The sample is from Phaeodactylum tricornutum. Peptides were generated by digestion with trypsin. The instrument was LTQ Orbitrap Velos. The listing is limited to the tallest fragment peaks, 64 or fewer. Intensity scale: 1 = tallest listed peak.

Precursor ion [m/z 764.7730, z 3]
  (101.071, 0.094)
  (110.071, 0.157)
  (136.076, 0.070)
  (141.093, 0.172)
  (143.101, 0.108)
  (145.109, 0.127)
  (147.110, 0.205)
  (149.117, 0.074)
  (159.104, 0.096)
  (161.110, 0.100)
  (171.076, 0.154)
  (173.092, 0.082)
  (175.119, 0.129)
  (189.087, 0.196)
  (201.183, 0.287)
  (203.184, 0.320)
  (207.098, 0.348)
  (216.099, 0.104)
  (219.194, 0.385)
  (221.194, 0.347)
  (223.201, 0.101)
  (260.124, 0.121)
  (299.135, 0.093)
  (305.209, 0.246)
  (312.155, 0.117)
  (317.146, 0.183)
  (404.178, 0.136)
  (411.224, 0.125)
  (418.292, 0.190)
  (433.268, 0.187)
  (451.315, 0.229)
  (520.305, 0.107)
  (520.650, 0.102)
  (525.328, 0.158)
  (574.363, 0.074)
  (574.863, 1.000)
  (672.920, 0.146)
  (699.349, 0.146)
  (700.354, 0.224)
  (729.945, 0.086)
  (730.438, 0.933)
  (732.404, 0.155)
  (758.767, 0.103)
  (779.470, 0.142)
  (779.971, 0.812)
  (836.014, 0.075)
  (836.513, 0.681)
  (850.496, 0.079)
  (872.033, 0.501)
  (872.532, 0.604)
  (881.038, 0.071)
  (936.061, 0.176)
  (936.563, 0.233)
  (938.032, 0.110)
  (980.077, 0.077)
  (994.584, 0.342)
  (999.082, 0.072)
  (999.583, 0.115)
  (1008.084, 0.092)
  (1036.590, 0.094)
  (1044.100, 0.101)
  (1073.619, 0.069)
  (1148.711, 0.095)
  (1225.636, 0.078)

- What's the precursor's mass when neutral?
  That works out to 2291.297 Da: (m/z − 1.00728) × 3.

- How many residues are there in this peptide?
  Residue count: 17.

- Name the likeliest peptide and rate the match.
  [+304.2054]-QSPK[+304.2054]VPVDVLAQSGATS 0.99

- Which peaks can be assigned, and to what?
  101.07 immonium Q
173.09 AT internal
189.09 y2-H2O
207.10 y2
216.10 QS internal
260.12 y3-H2O
305.21 whole tag
312.16 PVD internal
317.15 y4-H2O
404.18 y5-H2O
411.22 VPVD internal
433.27 b1
520.31 b2
525.33 b4++
574.86 b5++
672.92 b7++
730.44 b8++
758.77 p-H2O+++
779.97 b9++
836.51 b10++
872.03 b11++
872.53 b11++ iso1
936.06 b12++
936.56 b12++ iso1
999.08 b14-H2O++
999.58 b14-NH3++
1008.08 b14++
1148.71 b5
1225.64 y13-H2O

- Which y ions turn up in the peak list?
  y2.

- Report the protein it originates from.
  Uncharacterized protein (PTTT1_LOCUS19462, A0A8J9TKG6), residues 39 to 55.